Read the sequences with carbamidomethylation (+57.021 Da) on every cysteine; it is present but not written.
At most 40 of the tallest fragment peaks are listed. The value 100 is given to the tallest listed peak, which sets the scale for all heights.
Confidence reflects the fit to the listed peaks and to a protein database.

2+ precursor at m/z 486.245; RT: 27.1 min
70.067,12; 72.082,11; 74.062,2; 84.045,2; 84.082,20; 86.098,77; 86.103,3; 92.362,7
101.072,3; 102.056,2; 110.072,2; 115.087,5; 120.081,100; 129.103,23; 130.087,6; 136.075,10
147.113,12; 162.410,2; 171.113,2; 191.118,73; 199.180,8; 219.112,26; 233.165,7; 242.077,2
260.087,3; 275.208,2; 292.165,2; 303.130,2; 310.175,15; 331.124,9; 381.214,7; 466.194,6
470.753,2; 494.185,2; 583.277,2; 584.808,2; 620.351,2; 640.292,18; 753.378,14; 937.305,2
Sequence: AFLGSDAYK (99%)
Molecular formula: C45H66N10O14; Monoisotopic mass: 970.4760 Da; Share of listed intensity explained: 84%; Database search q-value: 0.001; Organism: Salmo salar; Measured neutral mass: 970.475 Da
Peak annotations: 120.081 is imm(F); 86.098 is imm(L/I); 191.118 is a2; 219.112 is b2; 129.103 is y1-H2O; 84.082 is imm(K-NH3); 640.292 is y6; 310.175 is y2; 753.378 is y7; 147.113 is y1; 136.075 is imm(Y); 331.124 is int GSDA; 381.214 is y3; 130.087 is y1-NH3; 260.087 is int GSD; 171.113 is int LG; 583.277 is y5; 242.077 is int GSD-H2O; 292.165 is y2-H2O

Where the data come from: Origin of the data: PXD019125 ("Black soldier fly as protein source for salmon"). Source organism: Salmo salar. The sample: material: skin mucus; time: 7 weeks of feeding. The protease here was trypsin. The fragmentation method was HCD, and the measurements were made on Q Exactive.